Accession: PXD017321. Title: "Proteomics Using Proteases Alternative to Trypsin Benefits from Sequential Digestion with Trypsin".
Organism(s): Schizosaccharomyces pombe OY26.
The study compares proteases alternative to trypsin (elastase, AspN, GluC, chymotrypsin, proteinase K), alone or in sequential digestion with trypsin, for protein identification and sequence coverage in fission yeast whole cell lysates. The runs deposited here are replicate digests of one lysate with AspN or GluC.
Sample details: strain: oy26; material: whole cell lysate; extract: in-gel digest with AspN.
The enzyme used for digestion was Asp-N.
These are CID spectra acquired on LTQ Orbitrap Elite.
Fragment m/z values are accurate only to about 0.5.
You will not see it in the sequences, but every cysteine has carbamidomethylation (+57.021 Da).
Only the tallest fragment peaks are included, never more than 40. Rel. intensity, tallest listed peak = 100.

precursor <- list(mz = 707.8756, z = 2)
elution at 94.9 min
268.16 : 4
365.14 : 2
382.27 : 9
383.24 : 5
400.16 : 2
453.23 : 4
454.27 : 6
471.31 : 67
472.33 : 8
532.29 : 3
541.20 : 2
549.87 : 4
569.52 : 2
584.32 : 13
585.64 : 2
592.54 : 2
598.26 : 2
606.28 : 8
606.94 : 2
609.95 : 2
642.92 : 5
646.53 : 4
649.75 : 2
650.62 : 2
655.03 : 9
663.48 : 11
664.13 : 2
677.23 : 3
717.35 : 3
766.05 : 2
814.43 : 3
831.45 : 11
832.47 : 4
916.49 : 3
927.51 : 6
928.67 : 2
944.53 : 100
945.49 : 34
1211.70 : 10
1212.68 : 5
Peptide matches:
1. DFLRNANLPGLNA: confident, 99%
Molecular formula: C62H99N19O19; Mass error: +0.1 ppm; Intensity explained: 82%; Bonds covered: 9 of 12; Species: Schizosaccharomyces pombe; Observed mass: 1413.737 Da
Peak annotations:
471.31,y_5
584.32,y_6
650.62,y_12^2+
532.29,b_4
646.53,b_5
717.35,b_6
831.45,b_7
944.53,b_8
549.87,b_10^2+
1211.70,b_11
663.48,b_12^2+
453.23,y_5-H2O
454.27,y_5-NH3
814.43,b_7-NH3
927.51,b_8-NH3
916.49,a_8
472.33,y_5 iso1
832.47,b_7 iso1
928.67,b_8-NH3 iso1
945.49,b_8 iso1
1212.68,b_11 iso1